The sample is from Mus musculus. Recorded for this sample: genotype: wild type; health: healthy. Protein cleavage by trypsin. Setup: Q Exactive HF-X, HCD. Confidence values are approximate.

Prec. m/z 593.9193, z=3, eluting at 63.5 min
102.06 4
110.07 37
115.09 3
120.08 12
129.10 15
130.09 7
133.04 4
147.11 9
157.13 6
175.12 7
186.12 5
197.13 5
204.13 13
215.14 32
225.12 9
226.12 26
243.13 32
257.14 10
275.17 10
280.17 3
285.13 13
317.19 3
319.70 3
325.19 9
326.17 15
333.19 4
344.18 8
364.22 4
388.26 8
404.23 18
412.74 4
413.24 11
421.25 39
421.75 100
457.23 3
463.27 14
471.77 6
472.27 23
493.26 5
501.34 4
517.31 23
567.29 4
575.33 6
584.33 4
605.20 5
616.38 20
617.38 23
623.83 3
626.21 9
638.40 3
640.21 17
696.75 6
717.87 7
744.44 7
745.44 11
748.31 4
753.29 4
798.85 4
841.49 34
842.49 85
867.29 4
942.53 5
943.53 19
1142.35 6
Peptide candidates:
* HFC[Carbamidomethyl]C[Carbamidomethyl]FDC[Carbamidomethyl]DHILAGK 0.99
Mods: carbamidomethylation on C3, carbamidomethylation on C4 and carbamidomethylation on C7
Chemical formula: C76H110N22O22S3
Explained intensity: 24%
Backbone bonds with an ion: 9 of 13
From protein: Testin (Tes, P47226)
Protein positions: 327-340
Observed mass: 1778.736 Da
Assignments: imm(H) (110.07), imm(F) (120.08), y1-H2O (129.10), y1-NH3 (130.09), imm(C(cam)) (133.04), y1 (147.11), y2-H2O (186.12), y2 (204.13), a2 (257.14), y3 (275.17), b2 (285.13), y6²⁺ (319.70), y4 (388.26), y8²⁺ (457.23), y5 (501.34), b4 (605.20), y6 (638.40), b9²⁺ (640.21), b10²⁺ (696.75), y12²⁺ (748.31), b11²⁺ (753.29), b6 (867.29), b8 (1142.35)
Apparently also in the isolation window: ELTPQVISAAR (2+, m/z 592.84): y1 (175.12), b2 (243.13), y3 (317.19), b3 (344.18), y4 (404.23), y5 (517.31), y6 (616.38), y7 (744.44), y8 (841.49), y9 (942.53)